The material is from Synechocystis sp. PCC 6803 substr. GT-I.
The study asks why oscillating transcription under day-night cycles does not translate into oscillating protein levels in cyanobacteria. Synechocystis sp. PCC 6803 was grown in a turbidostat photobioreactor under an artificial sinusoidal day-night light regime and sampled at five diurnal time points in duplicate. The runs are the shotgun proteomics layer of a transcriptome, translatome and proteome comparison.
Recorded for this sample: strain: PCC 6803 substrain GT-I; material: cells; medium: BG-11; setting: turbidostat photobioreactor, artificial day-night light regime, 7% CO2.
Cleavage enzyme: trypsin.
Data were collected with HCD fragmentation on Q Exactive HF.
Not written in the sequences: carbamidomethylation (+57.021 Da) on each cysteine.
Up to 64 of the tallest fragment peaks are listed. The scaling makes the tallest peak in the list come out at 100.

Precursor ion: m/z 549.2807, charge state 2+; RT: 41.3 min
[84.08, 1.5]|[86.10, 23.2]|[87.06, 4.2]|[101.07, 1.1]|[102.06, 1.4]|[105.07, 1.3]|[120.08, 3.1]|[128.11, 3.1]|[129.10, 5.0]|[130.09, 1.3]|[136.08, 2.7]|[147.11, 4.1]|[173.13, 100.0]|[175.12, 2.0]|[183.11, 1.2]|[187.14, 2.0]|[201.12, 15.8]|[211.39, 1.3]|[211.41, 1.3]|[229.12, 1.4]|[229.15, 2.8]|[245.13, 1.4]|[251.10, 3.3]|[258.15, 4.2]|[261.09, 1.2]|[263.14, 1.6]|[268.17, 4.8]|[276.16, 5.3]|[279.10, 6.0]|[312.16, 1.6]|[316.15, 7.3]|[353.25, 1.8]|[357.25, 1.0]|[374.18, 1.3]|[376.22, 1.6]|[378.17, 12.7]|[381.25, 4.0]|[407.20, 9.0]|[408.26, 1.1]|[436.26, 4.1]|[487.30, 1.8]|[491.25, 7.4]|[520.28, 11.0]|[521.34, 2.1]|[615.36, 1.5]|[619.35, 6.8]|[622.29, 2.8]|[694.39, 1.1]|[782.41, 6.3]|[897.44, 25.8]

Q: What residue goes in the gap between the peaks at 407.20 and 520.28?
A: Here the gap is 113.08, a match for leucine or isoleucine (L/I) with its residue mass of 113.08.

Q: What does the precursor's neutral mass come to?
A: Using (m/z − 1.00728) × 2, the mass is 1096.547 Da.

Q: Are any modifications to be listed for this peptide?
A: Negative.

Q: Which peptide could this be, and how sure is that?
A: {"SIDYVLMEK": "99%"}

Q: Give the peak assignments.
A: a2 173.13 | y7 897.44 | L/I immonium 86.10 | b2 201.12 | int. DYV 378.17 | y4 520.28 | y3 407.20 | int. IDYV 491.25 | b3 316.15 | y5 619.35 | y6 782.41 | int. DY 279.10 | y2 276.16 | y1-H2O 129.10 | y2-H2O 258.15 | y1 147.11 | int. DY-CO 251.10 | Y immonium 136.08 | int. YVL 376.22 | int. YV 263.14 | K-NH3 immonium 84.08 | int. LM 245.13 | int. ID 229.12 | E immonium 102.06 | y1-NH3 130.09 | int. LME 374.18 | int. ME 261.09 | b2-H2O 183.11

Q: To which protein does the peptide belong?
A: mannose-1-phosphate guanylyltransferase (rfbM, P74172), residues 257 to 265.

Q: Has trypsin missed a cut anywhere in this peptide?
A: It has none.